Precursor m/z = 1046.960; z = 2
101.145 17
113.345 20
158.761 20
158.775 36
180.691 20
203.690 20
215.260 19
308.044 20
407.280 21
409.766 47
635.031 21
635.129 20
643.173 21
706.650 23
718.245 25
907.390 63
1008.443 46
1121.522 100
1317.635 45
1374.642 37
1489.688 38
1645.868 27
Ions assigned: {"b(9)": 1008.443}
Peptide candidates: {"C(cam)QPAPPIDEDLPEERPDD": "about even"}
Measured neutral mass: 2091.905 Da

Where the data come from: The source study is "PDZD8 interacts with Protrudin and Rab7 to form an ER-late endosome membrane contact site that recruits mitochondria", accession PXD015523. The analysed material came from Homo sapiens. Experimental condition: strain: HCT116; material: cells; treatment: DSP crosslinking; extract: immunoprecipitation, on-bead tryptic digest. Proteins were digested with trypsin. Which instrument? Q Exactive Plus. Processing: isotope clusters collapsed and converted to charge 1; other peaks left as measured.